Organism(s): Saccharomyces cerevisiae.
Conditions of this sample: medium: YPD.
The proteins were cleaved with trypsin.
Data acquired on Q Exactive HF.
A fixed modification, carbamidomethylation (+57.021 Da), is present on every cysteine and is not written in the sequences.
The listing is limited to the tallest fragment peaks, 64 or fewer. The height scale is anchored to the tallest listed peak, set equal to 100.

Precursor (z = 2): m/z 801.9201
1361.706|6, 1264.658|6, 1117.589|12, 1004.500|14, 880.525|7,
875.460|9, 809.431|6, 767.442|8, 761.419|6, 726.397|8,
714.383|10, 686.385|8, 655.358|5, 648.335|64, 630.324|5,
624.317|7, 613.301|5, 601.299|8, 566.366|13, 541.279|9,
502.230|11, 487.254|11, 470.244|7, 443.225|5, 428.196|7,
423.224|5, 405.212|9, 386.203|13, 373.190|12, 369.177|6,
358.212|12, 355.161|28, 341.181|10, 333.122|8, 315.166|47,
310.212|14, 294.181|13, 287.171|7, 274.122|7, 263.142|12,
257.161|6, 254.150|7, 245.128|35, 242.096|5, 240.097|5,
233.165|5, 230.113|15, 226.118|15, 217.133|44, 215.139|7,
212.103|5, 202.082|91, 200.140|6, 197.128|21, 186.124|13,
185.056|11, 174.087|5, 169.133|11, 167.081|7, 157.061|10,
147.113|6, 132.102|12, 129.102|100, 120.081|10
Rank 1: SNLAGKPVICATQML
Reliability: 99%
Could also be: none found
PTMs: only the fixed ones | Molecular formula: C68H119N19O21S2 | Mass error: -0.8 ppm | Share of listed intensity explained: 31% | Backbone bonds with an ion: 8 of 14 | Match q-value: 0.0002 | Source protein: Pyruvate kinase 1 (CDC19, P00549) | Precursor neutral mass: 1601.826 Da
Annotation:
* 202.082 = b2
* 315.166 = b3
* 310.212 = internal PVI
* 386.203 = b4
* 263.142 = y2
* 132.102 = y1
* 373.190 = y3-H2O
* 185.056 = b2-NH3
* 541.279 = internal PVICA
* 333.122 = internal CAT
* 767.442 = b8
* 470.244 = internal PVIC
* 287.171 = a3
* 880.525 = b9
* 369.177 = b4-NH3
* 257.161 = internal AGK
* 443.225 = b5
* 174.087 = a2